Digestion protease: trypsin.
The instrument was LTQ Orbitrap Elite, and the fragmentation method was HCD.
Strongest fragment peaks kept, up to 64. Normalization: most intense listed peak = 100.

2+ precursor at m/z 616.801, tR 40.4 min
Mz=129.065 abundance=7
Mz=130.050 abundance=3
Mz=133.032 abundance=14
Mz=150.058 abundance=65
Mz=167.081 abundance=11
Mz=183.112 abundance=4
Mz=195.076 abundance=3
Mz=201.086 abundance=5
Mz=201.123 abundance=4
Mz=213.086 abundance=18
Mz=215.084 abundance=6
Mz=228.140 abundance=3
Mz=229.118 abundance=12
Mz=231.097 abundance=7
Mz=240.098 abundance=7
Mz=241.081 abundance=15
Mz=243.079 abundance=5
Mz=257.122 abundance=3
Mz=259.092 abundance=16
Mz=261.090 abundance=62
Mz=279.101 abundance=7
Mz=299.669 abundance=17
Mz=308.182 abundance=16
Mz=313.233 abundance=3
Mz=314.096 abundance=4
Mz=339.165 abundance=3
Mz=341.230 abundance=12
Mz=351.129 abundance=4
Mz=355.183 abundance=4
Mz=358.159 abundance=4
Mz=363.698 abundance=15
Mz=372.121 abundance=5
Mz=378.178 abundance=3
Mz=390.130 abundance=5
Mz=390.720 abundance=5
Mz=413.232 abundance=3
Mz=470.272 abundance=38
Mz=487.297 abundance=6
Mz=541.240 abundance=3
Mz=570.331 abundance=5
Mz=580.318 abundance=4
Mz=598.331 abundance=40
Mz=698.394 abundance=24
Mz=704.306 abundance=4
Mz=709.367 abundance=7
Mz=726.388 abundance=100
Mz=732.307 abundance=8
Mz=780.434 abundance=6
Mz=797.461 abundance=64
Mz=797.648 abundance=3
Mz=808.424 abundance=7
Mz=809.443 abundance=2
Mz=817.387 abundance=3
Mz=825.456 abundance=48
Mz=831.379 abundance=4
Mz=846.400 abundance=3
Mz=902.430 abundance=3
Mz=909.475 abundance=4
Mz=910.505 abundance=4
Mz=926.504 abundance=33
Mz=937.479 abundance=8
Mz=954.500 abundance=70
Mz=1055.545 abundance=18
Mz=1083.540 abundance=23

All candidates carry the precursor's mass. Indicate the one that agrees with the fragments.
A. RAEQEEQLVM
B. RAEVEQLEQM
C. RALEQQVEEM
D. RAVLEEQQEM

RALEQQVEEM, choice C. Ion matches (b and y): 2 for A, 2 for B, 12 for C and 5 for D.

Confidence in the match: 99%
Ions assigned:
- y1, 150.058
- internal VE-CO, 201.123
- internal VE, 229.118
- internal EE-CO, 231.097
- internal EE-H2O, 241.081
- internal QQ, 257.122
- internal EE, 259.092
- y2-H2O, 261.090
- y2, 279.101
- b5^2, 299.669
- a3, 313.233
- b3, 341.230
- b6-NH3^2, 355.183
- internal VEE, 358.159
- b6^2, 363.698
- y3-H2O, 390.130
- b7^2, 413.232
- b4, 470.272
- a5, 570.331
- b5-H2O, 580.318
- b5, 598.331
- a6, 698.394
- b6-NH3, 709.367
- b6, 726.388
- a7, 797.461
- b7-NH3, 808.424
- b7, 825.456
- a8, 926.504
- b8-NH3, 937.479
- b8, 954.500
- a9, 1055.545
- b9, 1083.540